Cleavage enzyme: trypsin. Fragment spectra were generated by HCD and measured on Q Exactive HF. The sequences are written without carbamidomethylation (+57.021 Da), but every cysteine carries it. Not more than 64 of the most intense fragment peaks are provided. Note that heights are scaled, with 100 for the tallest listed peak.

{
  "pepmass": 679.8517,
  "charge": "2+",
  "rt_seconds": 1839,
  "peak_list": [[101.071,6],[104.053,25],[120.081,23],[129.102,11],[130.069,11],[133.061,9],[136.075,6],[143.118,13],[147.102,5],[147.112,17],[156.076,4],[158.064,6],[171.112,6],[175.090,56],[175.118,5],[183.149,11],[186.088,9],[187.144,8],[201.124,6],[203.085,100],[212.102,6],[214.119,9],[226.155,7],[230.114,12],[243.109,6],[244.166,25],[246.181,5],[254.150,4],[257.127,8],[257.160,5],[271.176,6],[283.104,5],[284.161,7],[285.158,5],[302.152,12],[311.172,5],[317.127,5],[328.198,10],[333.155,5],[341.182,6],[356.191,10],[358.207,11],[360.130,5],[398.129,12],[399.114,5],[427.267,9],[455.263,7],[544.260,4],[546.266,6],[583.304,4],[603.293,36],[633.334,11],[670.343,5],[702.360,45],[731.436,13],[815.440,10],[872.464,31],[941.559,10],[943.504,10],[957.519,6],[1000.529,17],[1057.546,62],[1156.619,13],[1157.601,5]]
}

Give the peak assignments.
y1 = 147.112; y2 = 244.166; y3 = 358.207; y5 = 546.266; y6 = 603.293; y7 = 702.360; y8 = 815.440; y9 = 872.464; y10 = 943.504; y11 = 1000.529; y12 = 1057.546; y13 = 1156.619; b2 = 203.085; b3 = 302.152; b7 = 544.260; y1-H2O = 129.102; y2-H2O = 226.155; y3-NH3 = 341.182; a2 = 175.090; int AV-CO = 143.118; int AV = 171.112; int GGA = 186.088; int NP = 212.102; int VGG = 214.119; int GGAG = 243.109; int AVGG = 285.158; imm(M) = 104.053

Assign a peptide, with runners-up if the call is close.
1) MAVGGAGIVGGMNPK	confident